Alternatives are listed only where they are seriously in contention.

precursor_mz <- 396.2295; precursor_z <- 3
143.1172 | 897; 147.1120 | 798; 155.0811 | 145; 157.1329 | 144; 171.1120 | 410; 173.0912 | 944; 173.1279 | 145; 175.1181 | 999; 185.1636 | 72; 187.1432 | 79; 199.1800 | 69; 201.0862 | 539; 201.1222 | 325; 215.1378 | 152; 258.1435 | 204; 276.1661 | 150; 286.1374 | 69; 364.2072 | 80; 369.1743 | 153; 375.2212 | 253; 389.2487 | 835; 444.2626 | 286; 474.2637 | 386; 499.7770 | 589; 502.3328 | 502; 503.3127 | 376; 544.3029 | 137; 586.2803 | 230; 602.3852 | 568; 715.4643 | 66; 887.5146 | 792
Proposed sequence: VAEGDIVKVEK
Confidence: very strong
Modified residues: none
Molecular formula: C52H91N13O18
Error: +5.2 ppm
Share of listed intensity explained: 61%
Backbone bonds with an ion: 8 of 10
Ions assigned: 143.1172 [a2+], 147.1120 [y1+], 171.1120 [b2+], 173.0912 [int(AE-CO)], 201.0862 [int(AE)], 258.1435 [y2-H2O+], 286.1374 [int(GDI)], 375.2212 [y3+], 444.2626 [y8++], 499.7770 [y9-H2O++], 503.3127 [y4+], 544.3029 [y10++], 602.3852 [y5+], 715.4643 [y6+], 887.5146 [y8+]

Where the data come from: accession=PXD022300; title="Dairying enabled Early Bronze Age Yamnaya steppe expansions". Digestion was done with trypsin. MS used: Q Exactive HF.